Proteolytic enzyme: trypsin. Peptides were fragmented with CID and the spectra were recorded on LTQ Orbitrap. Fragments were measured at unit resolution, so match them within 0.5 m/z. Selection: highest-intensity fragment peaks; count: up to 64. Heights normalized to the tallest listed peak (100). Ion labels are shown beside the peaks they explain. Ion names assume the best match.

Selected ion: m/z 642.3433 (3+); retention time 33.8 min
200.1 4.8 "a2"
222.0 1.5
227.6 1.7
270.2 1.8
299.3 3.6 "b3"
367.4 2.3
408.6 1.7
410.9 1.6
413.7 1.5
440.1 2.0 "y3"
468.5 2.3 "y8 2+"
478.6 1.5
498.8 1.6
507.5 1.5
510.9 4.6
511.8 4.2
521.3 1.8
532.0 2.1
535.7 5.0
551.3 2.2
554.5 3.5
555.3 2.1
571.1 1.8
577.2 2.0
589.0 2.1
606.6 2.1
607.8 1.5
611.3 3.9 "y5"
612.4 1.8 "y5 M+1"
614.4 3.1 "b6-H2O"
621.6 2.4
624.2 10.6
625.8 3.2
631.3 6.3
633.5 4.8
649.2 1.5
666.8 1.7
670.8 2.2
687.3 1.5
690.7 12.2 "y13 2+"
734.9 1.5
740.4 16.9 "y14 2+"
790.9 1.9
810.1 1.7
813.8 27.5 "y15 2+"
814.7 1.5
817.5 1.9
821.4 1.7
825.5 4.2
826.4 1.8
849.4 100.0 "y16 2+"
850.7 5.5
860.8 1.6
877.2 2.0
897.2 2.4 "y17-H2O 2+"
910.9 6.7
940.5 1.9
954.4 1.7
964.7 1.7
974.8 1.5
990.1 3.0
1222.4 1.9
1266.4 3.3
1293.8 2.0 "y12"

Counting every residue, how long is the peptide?
It has 18 residues.

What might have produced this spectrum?
NIAFVSASLSNPINGQHR, probability 0.99

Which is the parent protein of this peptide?
Catabolite control protein A (C8U37_109115, A0A2T5IKK2), residues 182 to 199.